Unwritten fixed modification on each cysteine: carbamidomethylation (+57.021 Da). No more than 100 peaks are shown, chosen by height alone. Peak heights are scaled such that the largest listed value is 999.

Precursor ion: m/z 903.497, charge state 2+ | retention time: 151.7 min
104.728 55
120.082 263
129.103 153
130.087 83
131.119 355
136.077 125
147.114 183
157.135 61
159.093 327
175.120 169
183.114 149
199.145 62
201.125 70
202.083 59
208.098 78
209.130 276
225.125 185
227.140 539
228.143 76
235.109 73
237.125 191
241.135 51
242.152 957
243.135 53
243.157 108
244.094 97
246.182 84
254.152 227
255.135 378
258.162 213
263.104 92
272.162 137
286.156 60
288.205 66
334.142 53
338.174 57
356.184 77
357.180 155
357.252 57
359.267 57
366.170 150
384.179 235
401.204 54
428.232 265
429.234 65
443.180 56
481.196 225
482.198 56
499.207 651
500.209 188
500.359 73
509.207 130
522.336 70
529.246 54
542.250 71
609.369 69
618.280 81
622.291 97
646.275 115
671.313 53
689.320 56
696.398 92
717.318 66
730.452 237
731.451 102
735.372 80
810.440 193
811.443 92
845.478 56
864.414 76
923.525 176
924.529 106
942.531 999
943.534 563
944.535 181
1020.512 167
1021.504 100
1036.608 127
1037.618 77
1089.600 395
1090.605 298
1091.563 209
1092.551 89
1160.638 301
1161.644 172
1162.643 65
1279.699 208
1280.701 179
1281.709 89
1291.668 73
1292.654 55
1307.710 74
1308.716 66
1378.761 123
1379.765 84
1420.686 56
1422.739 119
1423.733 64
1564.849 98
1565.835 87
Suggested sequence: LQWVNELINSSYLVK [99%]
Formula: C84H132N20O24
Calculated mass: 1804.9723 Da
Explained intensity: 29%
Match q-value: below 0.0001
From protein: Vacuolar transporter chaperone (VTC3, A0A1D8PSJ6)
Protein's organism: Candida albicans
Precursor neutral mass: 1804.979 Da
Order taken from the database: L1-Q2, N5-E6
Peak identities: y1-H2O at 129.103, y1-NH3 at 130.087, Y immonium at 136.077, y1 at 147.114, W immonium at 159.093, b2-NH3 at 225.125, b2 at 242.152, b2 isotope at 243.157, y2 at 246.182, int NEL at 357.180, y3 at 359.267, b3 at 428.232, b3 isotope at 429.234, y4 at 522.336, int WVNE at 529.246, y5 at 609.369, y6 at 696.398, y7 at 810.440, y7 isotope at 811.443, y8 at 923.525, y8 isotope at 924.529, y9 at 1036.608, y9 isotope at 1037.618, y11 at 1279.699, y11 isotope at 1280.701, y11 2nd isotope at 1281.709, y12 at 1378.761, y12 isotope at 1379.765, y13 at 1564.849

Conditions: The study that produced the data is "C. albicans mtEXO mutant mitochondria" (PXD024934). The sample under study is from Candida albicans. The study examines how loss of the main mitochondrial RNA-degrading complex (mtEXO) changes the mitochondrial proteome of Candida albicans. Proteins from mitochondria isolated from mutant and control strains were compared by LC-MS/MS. Sample conditions: material: isolated mitochondria; extract: FASP trypsin digest. The sample was digested using trypsin. Which instrument and fragmentation? LTQ Orbitrap Elite and HCD.